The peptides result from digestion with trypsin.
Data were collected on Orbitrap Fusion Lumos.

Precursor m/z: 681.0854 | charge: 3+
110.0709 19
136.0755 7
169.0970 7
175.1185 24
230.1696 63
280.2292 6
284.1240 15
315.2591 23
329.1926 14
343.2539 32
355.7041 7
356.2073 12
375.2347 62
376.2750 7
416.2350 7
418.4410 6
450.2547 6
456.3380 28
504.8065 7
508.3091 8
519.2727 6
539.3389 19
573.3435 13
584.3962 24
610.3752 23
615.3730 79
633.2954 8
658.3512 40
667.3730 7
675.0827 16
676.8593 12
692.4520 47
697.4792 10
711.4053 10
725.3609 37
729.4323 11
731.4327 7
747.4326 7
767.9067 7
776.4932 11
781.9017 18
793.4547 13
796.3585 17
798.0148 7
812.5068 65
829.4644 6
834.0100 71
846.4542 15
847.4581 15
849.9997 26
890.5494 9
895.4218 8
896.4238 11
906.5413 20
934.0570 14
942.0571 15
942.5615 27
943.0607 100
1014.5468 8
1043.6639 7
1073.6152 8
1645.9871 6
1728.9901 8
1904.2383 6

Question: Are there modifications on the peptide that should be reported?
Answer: Modified: yes (a TMT 6/10/11-plex tag on the N-terminus and a TMT 6/10/11-plex tag on K8).

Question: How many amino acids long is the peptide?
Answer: Residue count: 14.

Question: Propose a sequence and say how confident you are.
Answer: [TMT6plex]-LLQLDLTK[TMT6plex]PADISR 99%

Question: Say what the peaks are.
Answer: internal PA = 169.0970, y1 = 175.1185, tag ion = 230.1696, internal PAD = 284.1240, a1 = 315.2591, b1 = 343.2539, y3 = 375.2347, b2 = 456.3380, y7++ = 508.3091, b3 = 584.3962, y9++ = 615.3730, y6 = 658.3512, precursor-H2O+++ = 675.0827, b8++ = 692.4520, b4 = 697.4792, y11++ = 729.4323, b10++ = 776.4932, y12++ = 793.4547, b5 = 812.5068, b11++ = 834.0100, y13++ = 849.9997, b12++ = 890.5494

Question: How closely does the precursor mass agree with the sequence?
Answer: From the calculated m/z, 681.0856, an error of -0.2 ppm follows.

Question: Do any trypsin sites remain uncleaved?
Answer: No site was missed.

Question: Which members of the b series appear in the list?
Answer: b1, b2, b3, b4, b5, b8, b10, b11 and b12.

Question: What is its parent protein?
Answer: 11-beta-hydroxysteroid dehydrogenase type 2 (HSD11B2, A0ABI7W842), residues 134 to 147 (not unique: other genes encoding it, 1).